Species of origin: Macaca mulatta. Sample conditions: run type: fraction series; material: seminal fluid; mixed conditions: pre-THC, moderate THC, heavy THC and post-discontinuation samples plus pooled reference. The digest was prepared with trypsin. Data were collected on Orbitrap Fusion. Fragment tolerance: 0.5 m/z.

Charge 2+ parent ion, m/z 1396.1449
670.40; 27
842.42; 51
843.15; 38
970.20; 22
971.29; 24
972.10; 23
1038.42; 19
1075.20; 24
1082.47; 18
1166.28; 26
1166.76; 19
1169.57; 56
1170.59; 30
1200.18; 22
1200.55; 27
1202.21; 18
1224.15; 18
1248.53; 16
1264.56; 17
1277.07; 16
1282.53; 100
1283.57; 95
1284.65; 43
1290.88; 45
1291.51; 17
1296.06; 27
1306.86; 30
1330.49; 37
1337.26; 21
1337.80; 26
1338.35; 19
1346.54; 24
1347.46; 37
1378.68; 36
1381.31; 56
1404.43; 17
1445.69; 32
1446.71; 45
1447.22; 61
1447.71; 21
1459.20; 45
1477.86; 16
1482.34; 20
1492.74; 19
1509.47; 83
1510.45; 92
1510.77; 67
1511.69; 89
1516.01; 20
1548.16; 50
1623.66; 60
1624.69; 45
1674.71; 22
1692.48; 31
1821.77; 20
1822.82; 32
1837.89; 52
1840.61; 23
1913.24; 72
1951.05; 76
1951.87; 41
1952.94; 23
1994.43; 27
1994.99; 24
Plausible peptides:
1) (+304.21)-YSDGDLTLIYFGGDEC(+57.02)SSGFQR	probable, 90%
Mods: a TMTpro tag on the N-terminus and carbamidomethylation on C16 | Elemental formula: C116[13C]7H180N28[15N]2O42S | Monoisotopic mass: 2790.2768 Da | Precursor error: -0.5 ppm | Bonds covered: 7 of 21 | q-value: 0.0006 | Observed mass: 2790.275 Da | Order taken from the database: Y1-D3, G4-D5, L6-L8, F11-D14, C16-R22
Explained peaks:
m/z 670.40: b3
m/z 842.42: b5
m/z 970.20: y8
m/z 1038.42: b7-H2O
m/z 1169.57: b8
m/z 1170.59: b8 isotope
m/z 1264.56: b9-H2O
m/z 1282.53: b9
m/z 1283.57: b9 isotope
m/z 1346.54: y12
m/z 1445.69: b10
m/z 1509.47: y13
m/z 1510.45: y13 isotope
m/z 1821.77: b14
m/z 1951.05: b15
m/z 1951.87: b15 isotope